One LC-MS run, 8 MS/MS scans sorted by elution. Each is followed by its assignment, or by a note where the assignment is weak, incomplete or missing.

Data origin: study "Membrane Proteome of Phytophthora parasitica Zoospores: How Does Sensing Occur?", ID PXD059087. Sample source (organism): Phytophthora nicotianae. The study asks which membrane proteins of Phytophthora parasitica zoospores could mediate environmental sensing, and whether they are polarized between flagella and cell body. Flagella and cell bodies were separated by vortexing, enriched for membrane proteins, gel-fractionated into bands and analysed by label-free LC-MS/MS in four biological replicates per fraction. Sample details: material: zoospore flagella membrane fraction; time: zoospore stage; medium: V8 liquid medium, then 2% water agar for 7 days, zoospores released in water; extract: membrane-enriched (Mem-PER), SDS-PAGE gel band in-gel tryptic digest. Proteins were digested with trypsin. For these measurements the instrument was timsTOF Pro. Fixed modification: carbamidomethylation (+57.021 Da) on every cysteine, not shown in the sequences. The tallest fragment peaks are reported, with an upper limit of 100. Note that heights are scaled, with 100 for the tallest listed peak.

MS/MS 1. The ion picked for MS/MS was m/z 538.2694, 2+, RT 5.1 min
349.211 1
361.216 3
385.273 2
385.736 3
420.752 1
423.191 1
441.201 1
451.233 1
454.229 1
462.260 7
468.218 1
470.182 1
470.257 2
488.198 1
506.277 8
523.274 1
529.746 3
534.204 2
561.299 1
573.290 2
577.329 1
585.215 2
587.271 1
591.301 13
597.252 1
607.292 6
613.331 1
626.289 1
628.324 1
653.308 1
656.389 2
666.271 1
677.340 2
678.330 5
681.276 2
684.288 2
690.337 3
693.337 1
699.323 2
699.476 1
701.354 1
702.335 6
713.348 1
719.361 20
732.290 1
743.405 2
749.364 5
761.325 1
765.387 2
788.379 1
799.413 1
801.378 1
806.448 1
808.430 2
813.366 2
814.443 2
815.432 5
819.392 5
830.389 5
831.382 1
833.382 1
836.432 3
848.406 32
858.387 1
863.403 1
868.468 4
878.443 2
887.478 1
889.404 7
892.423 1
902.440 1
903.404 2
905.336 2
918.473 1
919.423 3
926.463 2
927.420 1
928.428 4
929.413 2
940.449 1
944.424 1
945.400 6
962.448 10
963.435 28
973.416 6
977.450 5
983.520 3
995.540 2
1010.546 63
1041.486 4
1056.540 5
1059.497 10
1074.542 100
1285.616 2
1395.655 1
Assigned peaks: y4 (462.260), y5 (591.301), y6 (719.361), y7 (848.406), y8 (962.448), y5-H2O (573.290), y6-H2O (701.354), y6-NH3 (702.335), y7-H2O (830.389), y7-NH3 (831.382), b5-NH3 (597.252), int(EQET) (488.198)
Top candidate: LNEQETVDK [very strong]

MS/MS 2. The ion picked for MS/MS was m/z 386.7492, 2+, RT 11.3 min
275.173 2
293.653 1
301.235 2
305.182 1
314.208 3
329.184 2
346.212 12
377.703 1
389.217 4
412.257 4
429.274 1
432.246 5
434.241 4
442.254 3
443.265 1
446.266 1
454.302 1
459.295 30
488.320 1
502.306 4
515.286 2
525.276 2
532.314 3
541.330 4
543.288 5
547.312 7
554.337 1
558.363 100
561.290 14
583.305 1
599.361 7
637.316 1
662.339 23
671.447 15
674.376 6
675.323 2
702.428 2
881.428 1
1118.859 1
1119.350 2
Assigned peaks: y2 (275.173), y3 (346.212), y4 (459.295), y5 (558.363), y6 (671.447), b3 (314.208), y3-NH3 (329.184), int(VIAQ) (412.257)
Top candidate: TLVIAQK [strong]

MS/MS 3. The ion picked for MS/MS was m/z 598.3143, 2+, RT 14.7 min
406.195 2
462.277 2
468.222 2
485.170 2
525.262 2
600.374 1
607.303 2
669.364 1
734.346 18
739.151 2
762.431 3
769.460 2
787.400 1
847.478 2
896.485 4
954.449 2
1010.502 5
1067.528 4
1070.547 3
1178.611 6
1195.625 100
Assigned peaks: y6 (734.346), y8 (1010.502), y9 (1067.528), b4 (462.277), y9-H2O++ (525.262)
Top candidate: KGYIEAEVMR [moderate]

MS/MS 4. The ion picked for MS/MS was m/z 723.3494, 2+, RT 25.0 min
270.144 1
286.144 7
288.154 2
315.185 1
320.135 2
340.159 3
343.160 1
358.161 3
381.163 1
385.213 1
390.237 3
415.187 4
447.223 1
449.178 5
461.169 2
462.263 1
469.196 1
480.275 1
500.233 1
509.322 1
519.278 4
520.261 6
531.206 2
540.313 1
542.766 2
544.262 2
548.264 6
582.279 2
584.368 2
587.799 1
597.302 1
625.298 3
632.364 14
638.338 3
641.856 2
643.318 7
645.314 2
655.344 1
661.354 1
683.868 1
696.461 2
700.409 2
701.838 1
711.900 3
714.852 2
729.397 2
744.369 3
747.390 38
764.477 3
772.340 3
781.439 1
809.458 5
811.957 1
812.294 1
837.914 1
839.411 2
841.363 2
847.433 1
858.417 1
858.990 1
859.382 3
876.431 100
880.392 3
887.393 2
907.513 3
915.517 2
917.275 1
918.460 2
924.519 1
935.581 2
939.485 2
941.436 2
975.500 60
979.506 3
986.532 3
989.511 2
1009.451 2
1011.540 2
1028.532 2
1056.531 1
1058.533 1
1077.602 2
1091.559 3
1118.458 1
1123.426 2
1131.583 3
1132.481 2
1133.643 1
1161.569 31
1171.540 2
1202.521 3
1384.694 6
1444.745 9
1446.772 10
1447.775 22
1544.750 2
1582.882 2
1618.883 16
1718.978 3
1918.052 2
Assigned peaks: none
Top candidate: no reliable match

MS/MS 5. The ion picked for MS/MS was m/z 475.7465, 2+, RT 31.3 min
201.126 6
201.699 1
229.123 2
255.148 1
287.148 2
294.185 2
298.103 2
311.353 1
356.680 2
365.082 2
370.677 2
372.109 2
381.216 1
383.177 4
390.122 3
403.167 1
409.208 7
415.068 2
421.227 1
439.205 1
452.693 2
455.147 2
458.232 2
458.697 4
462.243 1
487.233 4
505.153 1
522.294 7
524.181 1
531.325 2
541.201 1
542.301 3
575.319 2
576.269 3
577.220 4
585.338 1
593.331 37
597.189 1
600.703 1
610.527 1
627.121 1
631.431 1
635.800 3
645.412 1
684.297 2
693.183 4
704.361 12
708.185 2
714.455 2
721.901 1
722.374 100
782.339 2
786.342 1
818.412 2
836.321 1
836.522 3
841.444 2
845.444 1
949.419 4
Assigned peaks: none
Top candidate: none found

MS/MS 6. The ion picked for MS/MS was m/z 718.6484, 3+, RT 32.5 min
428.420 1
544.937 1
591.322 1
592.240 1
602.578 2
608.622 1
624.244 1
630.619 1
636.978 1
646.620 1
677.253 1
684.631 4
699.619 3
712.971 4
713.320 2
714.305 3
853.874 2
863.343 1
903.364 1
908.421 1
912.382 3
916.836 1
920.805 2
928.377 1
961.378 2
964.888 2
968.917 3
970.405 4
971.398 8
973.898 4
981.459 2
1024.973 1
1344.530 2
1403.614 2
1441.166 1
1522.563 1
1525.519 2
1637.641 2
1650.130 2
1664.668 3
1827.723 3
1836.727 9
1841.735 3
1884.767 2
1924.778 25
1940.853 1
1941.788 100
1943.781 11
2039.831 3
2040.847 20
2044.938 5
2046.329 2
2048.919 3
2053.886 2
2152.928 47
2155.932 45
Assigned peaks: none
Top candidate: no reliable match

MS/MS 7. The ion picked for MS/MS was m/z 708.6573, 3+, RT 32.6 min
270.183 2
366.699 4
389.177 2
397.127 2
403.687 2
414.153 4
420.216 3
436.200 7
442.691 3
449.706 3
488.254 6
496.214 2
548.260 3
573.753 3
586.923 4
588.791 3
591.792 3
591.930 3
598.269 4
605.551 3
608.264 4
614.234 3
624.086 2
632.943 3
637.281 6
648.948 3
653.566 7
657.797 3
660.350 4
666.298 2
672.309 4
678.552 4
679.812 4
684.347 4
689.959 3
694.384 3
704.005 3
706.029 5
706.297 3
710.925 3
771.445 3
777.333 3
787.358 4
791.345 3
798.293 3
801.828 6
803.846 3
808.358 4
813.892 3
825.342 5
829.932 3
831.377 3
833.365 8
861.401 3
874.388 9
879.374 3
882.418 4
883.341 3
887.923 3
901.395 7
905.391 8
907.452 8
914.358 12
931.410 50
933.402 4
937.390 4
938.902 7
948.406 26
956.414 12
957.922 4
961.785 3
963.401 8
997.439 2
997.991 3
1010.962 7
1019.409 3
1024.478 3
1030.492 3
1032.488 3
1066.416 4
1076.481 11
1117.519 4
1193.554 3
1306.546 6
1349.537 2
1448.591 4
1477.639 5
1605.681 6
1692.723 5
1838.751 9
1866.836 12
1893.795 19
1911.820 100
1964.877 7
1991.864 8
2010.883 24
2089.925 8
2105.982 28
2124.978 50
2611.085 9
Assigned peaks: none
Top candidate: unassigned

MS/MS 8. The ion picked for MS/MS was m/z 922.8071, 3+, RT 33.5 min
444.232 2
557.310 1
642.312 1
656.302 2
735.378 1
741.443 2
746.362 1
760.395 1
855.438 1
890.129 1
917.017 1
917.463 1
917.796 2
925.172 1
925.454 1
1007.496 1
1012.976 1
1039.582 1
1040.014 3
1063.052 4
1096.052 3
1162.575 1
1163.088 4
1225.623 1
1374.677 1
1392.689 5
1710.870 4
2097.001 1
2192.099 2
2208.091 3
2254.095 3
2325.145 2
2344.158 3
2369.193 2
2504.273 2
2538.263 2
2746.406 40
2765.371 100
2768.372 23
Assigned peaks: y13 (1392.689), y16++ (855.438), y20++ (1063.052), y21 (2254.095), y22 (2325.145), y22++ (1163.088), y25 (2538.263), b7 (642.312), b14 (1374.677), b18-NH3++ (917.463)
Top candidate: VEGGVAEITNSFAVPHLENGDEVAVGR [weak]